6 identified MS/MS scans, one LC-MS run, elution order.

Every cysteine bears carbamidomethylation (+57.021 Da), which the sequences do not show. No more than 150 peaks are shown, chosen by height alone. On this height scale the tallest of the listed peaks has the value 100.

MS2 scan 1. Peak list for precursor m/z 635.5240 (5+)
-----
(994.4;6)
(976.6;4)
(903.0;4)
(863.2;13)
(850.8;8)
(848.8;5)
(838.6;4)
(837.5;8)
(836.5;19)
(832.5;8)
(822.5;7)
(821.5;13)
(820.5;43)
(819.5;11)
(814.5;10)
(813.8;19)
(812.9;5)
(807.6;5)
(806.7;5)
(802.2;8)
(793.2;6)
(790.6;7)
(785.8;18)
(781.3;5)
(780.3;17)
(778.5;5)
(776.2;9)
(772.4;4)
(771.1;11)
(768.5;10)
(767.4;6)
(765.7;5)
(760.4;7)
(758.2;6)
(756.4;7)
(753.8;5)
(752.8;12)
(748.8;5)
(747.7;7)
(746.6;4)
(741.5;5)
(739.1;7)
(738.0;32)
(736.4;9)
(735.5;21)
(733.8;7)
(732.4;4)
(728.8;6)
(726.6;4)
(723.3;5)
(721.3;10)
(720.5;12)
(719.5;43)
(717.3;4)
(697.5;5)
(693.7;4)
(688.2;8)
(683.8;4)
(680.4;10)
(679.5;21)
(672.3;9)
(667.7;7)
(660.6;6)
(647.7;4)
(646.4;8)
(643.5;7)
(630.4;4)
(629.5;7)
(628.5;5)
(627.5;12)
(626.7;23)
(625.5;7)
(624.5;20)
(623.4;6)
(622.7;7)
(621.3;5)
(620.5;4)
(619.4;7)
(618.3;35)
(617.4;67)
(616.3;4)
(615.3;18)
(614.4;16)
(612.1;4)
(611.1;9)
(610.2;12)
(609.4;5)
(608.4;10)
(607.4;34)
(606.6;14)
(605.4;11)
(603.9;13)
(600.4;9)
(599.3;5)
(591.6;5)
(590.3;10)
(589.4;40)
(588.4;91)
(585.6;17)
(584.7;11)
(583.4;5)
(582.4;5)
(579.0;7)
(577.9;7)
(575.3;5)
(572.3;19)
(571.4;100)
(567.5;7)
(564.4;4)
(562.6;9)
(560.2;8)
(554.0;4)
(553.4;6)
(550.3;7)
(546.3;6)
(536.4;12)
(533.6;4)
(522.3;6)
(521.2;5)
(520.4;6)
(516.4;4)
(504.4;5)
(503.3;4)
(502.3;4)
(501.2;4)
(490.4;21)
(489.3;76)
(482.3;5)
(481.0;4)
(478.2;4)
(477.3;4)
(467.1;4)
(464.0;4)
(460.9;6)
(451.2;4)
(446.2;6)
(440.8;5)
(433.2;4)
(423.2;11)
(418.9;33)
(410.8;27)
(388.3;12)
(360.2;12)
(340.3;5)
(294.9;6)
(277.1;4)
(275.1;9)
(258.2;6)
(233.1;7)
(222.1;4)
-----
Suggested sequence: GIKENHPDVQINLHCHSTTGVTM[Oxidation]VTLQK
Match probability: 95%
Assigned peaks: y2 at 275.1; y3 at 388.3; y7²⁺ at 418.9; y4 at 489.3; y4 isotope at 490.4; y5-NH3 at 571.4; y5-NH3 isotope at 572.3; y5 at 588.4; y5 isotope at 589.4; b6 at 679.5; b6 isotope at 680.4; y6 at 735.5; y6 isotope at 736.4; y7 at 836.5; y7 isotope at 837.5

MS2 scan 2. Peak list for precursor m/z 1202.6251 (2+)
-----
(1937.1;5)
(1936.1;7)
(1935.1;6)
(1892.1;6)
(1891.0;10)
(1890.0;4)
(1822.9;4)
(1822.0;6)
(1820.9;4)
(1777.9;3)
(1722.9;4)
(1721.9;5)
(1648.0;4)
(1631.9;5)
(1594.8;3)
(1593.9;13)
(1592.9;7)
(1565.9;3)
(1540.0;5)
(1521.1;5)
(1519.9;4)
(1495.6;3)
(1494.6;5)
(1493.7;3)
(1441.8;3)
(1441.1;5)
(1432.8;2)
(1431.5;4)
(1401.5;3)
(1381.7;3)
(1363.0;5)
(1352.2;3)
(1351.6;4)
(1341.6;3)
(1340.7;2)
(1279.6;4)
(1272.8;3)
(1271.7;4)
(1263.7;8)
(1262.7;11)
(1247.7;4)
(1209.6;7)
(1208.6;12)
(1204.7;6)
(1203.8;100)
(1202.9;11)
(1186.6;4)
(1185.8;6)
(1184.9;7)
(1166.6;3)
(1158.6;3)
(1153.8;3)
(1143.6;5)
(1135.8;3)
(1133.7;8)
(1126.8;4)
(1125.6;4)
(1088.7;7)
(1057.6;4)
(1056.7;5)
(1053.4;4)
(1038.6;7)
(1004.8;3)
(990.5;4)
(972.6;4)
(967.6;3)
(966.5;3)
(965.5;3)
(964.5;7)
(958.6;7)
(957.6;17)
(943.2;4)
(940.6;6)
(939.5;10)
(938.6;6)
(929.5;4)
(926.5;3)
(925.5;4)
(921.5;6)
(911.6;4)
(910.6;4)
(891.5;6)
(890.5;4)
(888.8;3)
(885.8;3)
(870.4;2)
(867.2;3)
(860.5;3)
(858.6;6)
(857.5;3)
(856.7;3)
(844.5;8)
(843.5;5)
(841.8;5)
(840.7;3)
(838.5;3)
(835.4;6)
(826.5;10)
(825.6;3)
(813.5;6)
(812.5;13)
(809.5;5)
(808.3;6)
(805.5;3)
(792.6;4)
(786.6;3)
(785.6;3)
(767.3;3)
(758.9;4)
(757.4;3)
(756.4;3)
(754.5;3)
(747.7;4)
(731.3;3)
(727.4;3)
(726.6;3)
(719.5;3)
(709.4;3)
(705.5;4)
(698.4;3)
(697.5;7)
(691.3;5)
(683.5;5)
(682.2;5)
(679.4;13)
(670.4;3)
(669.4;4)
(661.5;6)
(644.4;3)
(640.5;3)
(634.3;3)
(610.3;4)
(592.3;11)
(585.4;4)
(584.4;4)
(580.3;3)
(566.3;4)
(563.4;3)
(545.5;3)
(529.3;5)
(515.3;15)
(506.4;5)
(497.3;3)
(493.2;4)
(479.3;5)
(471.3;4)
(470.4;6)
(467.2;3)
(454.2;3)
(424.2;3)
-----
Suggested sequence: LWETYRDEDATLVEVNPLIK
Match probability: 99%
Assigned peaks: y4 at 470.4; y5-H2O at 566.3; y5 at 584.4; y6 at 683.5; y7 at 812.5; y7 isotope at 813.5; y15²⁺ at 856.7; y8 at 911.6; b7 at 964.5; b7 isotope at 965.5; y10 at 1125.6; b9 at 1208.6; b9 isotope at 1209.6; b10 at 1279.6; y13 at 1441.1; b12 at 1493.7; b13 at 1592.9; b14 at 1721.9; b14 isotope at 1722.9; b15 at 1820.9; b16 at 1935.1; b16 isotope at 1936.1

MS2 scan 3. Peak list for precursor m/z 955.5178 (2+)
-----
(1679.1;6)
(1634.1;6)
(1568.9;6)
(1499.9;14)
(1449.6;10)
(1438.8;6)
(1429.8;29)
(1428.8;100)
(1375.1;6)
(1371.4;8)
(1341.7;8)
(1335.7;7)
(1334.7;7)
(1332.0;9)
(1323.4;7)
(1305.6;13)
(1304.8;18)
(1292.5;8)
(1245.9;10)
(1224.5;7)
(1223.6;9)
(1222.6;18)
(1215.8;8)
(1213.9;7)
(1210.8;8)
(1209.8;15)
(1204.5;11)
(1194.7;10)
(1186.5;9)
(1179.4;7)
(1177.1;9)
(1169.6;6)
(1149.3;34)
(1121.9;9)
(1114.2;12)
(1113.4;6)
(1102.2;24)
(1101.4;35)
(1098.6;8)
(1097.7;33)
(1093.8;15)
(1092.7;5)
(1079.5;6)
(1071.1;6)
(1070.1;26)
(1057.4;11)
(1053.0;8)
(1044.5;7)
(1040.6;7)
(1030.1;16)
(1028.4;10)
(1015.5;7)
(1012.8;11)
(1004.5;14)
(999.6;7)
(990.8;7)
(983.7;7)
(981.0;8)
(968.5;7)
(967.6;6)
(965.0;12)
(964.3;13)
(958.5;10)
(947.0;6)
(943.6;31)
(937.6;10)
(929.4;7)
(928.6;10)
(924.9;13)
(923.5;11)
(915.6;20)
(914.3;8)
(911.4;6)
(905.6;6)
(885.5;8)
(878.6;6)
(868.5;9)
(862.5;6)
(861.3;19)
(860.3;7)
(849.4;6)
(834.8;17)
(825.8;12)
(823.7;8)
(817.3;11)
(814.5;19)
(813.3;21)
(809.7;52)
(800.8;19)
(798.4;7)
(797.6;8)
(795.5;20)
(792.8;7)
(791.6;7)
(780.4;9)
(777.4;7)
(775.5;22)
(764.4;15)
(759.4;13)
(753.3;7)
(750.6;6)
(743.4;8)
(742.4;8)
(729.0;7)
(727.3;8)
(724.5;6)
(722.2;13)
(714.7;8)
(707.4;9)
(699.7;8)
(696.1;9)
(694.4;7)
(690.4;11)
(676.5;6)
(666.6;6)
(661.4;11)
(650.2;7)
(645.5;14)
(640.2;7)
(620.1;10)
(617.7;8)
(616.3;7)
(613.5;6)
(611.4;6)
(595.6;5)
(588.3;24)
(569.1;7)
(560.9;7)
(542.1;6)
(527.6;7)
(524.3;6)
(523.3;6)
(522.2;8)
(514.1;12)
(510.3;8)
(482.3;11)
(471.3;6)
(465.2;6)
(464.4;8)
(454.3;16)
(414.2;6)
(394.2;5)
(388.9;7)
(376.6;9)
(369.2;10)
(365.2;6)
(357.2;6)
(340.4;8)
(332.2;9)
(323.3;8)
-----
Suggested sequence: LPSLAPYAPGLELPNTEK
Match probability: 90%
Assigned peaks: a5 at 454.3; b5-H2O at 464.4; b5 at 482.3; y5 at 588.3; b7-H2O at 724.5; b7 at 742.4; b8-H2O at 795.5; b8 or y7-NH3 at 813.3; y8 at 943.6; b10 at 967.6; y10-H2O at 1079.5; y10 at 1097.7; y10 isotope at 1098.6; b12 at 1209.8; b12 isotope at 1210.8; b13-H2O at 1304.8; b13-H2O isotope at 1305.6; y12 at 1332.0; y13 at 1428.8; y13 isotope at 1429.8; y14 at 1499.9

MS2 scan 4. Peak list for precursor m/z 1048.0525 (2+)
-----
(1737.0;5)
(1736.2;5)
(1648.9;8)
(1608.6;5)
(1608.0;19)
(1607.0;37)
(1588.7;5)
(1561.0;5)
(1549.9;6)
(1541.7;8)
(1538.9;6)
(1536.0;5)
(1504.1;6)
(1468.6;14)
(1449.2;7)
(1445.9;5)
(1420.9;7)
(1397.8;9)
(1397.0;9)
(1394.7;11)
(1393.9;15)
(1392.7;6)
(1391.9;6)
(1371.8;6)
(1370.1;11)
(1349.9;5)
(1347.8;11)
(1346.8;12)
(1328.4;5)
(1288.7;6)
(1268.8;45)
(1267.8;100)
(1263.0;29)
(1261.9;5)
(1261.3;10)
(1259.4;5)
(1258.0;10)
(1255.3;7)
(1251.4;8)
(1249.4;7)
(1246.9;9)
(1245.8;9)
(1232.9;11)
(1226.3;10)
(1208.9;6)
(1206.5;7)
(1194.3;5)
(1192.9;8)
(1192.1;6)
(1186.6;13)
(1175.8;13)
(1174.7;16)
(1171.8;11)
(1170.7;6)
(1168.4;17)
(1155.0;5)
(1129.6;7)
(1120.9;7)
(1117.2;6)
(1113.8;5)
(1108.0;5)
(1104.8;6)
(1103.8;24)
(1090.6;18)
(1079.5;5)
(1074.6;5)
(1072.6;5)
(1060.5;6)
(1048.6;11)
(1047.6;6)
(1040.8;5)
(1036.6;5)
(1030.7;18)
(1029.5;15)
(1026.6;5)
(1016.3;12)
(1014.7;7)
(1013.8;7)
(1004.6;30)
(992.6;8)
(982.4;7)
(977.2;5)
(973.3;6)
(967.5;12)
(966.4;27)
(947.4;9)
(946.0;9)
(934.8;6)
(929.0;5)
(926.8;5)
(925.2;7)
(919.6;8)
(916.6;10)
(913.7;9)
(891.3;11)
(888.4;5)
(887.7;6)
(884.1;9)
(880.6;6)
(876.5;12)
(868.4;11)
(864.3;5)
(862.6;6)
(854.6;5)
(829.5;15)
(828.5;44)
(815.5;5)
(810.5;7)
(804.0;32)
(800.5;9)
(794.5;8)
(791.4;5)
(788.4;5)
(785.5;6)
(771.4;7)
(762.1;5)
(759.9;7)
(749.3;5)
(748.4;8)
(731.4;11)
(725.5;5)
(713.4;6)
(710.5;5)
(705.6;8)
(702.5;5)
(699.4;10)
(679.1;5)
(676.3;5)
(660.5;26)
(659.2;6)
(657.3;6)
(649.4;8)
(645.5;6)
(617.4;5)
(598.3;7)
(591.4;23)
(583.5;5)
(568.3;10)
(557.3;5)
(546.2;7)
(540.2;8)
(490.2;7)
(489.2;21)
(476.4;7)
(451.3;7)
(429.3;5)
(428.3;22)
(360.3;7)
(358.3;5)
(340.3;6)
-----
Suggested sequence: FVIEPLEPGFGYTVGNSLR
Match probability: 99%
Assigned peaks: y3-NH3 at 358.3; b3 at 360.3; y4 or b4 at 489.2; y5 at 546.2; b5-H2O at 568.3; y6 at 645.5; b6 at 699.4; a7 at 800.5; y15²⁺ at 804.0; b7-H2O at 810.5; b7 at 828.5; b7 isotope at 829.5; y16²⁺ at 868.4; y9 at 966.4; y9 isotope at 967.5; b9 at 982.4; b10 at 1129.6; y11 at 1170.7; b11 at 1186.6; y12 at 1267.8; y12 isotope at 1268.8; b14 at 1549.9; y15 at 1607.0; y15 isotope at 1608.0

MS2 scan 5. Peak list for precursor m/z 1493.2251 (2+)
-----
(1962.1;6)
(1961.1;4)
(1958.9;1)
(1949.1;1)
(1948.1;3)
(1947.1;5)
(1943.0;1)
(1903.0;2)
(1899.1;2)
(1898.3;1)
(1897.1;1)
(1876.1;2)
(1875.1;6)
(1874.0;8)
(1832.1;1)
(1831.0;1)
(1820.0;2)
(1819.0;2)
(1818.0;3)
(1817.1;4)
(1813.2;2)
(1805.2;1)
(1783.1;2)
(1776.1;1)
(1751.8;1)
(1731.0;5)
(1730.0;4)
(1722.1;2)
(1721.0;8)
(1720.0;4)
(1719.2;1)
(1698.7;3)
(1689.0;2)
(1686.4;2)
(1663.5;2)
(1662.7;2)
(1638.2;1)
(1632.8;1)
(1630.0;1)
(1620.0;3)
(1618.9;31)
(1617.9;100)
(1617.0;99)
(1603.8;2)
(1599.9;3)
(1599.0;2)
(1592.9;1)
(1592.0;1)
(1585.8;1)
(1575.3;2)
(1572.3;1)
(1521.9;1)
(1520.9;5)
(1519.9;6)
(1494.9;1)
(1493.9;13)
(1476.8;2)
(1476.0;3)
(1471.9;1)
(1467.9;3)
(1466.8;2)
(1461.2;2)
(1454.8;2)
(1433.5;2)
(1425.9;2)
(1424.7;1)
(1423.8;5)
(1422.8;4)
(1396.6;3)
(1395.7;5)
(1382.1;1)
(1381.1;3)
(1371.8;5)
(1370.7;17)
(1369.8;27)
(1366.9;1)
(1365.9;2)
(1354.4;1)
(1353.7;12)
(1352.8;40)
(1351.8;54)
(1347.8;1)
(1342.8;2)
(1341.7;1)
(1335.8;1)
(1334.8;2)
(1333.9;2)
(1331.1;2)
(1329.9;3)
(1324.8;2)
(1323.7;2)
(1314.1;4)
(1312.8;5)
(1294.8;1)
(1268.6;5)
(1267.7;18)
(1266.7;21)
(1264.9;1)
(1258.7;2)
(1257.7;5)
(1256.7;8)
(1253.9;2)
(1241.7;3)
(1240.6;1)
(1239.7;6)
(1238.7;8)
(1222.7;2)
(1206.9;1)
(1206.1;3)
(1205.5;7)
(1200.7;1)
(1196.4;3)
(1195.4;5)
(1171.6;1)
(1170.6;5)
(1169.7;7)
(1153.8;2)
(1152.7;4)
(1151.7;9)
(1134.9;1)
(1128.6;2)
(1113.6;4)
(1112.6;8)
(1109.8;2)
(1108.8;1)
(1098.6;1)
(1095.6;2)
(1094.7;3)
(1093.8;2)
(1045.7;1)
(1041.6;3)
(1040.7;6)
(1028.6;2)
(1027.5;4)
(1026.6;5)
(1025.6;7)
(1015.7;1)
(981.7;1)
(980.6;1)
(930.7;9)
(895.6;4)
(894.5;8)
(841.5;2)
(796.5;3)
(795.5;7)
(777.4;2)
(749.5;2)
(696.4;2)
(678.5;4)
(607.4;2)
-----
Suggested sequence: AHEATWVVMSGSLPPGVPAAWYAAMTER
Match probability: 99%
Assigned peaks: b7 at 795.5; b7 isotope at 796.5; b8 at 894.5; b8 isotope at 895.6; b9 at 1025.6; b9 isotope at 1026.6; y8 at 1027.5; y8 isotope at 1028.6; b10-H2O at 1094.7; b10-H2O isotope at 1095.6; b10 at 1112.6; b10 isotope at 1113.6; b11-H2O or y10-H2O at 1151.7; b12 at 1256.7; b12 isotope at 1257.7; y11 at 1266.7; y11 isotope at 1267.7; b13-H2O at 1351.8; b13-H2O isotope at 1352.8; y12 at 1365.9; y12 isotope at 1366.9; b13 at 1369.8; b13 isotope at 1370.7; y13 at 1422.8; b14 at 1466.8; y14 at 1519.9; y14 isotope at 1520.9; y15-H2O at 1599.0; y15-NH3 at 1599.9; y15 at 1617.0; y15 isotope at 1617.9; b17 at 1720.0; y16 at 1730.0; y16 isotope at 1731.0; y18 at 1874.0; y18 isotope at 1875.1; y19 at 1961.1; y19 isotope at 1962.1

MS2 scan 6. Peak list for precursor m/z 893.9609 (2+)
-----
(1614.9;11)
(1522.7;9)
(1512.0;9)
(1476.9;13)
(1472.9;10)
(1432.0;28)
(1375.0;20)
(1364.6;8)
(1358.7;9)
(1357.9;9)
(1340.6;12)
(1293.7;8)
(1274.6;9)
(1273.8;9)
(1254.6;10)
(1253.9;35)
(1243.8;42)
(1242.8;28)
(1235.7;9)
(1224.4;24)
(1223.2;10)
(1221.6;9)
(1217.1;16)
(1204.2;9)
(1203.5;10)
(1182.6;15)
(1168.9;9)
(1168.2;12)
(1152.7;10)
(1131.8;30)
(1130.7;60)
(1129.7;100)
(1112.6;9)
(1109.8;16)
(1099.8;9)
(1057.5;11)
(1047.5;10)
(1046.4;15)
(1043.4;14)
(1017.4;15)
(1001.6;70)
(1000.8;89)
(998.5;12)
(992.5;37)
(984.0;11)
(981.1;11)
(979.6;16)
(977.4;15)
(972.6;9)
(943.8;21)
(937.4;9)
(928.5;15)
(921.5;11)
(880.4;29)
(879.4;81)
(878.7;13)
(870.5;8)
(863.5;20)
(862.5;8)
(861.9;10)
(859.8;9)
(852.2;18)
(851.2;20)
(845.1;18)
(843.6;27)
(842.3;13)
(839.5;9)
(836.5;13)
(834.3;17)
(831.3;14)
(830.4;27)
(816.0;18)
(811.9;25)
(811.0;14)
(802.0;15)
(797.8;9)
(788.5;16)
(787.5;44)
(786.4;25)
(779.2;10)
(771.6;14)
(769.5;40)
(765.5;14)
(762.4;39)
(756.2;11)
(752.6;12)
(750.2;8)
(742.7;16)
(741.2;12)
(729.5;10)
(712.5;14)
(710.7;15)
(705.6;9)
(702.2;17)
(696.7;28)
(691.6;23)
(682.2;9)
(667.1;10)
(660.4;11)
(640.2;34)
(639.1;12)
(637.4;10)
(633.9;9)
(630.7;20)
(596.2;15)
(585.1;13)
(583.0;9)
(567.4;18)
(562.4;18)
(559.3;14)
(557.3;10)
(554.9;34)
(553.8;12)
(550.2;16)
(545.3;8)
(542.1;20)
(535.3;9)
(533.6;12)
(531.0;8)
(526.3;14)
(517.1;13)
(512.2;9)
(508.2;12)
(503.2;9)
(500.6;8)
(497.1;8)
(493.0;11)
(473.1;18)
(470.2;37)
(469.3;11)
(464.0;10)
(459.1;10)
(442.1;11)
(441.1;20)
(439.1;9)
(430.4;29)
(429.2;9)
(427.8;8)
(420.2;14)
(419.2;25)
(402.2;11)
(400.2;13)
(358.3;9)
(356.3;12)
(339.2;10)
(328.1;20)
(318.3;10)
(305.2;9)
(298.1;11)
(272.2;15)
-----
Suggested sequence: VGAEGMLEGLDDAVIGLK
Match probability: 90%
Assigned peaks: b4-H2O at 339.2; y4 at 430.4; b6 at 545.3; b8-H2O at 769.5; b8 at 787.5; b8 isotope at 788.5; y8 at 830.4; y8 isotope at 831.3; y9 at 943.8; y10 at 1000.8; y10 isotope at 1001.6; y11 at 1129.7; y11 isotope at 1130.7; y12 at 1242.8

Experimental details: Sample from Cutibacterium granulosum DSM 20700. The enzyme used for digestion was trypsin. Mass spectrometer Orbitrap Fusion Lumos, fragmentation CID. Fragment masses are of low resolution, good to about 0.5 m/z.